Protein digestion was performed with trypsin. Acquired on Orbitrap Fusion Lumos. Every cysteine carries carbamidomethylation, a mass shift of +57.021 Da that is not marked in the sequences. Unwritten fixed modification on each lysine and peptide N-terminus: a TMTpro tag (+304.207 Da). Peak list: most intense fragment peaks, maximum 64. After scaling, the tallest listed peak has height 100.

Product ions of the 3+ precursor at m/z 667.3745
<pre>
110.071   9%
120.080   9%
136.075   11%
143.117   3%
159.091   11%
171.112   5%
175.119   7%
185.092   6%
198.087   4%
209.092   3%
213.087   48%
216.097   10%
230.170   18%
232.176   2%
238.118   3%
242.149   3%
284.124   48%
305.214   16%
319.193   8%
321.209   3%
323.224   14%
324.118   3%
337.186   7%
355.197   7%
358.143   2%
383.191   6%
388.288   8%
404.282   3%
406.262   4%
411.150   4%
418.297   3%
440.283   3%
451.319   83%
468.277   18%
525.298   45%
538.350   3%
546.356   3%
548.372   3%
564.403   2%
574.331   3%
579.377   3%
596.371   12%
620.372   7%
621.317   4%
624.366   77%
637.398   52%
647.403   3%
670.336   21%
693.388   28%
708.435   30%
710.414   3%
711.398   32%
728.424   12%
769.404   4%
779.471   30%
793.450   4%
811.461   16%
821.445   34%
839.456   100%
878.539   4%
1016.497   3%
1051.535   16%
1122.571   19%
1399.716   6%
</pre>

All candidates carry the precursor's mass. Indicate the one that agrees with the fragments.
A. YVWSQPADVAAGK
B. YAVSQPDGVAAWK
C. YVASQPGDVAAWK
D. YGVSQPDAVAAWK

YGVSQPDAVAAWK, candidate D.

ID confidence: 0.99
Peaks accounted for:
m/z 136.075: immonium Y
m/z 143.117: internal AV-CO
m/z 159.091: immonium W
m/z 171.112: internal AV
m/z 185.092: internal PD-CO
m/z 198.087: internal SQ-H2O
m/z 213.087: internal PD
m/z 216.097: internal SQ
m/z 242.149: internal AVA
m/z 284.124: internal PDA
m/z 305.214: cleaved tag
m/z 383.191: internal PDAV
m/z 440.283: a1
m/z 451.319: y1
m/z 468.277: b1
m/z 525.298: b2
m/z 596.371: a3
m/z 620.372: y2-NH3
m/z 624.366: b3
m/z 637.398: y2
m/z 693.388: b4-H2O
m/z 708.435: y3
m/z 711.398: b4
m/z 779.471: y4
m/z 811.461: a5
m/z 821.445: b5-H2O
m/z 839.456: b5
m/z 878.539: y5
m/z 1051.535: b7
m/z 1122.571: b8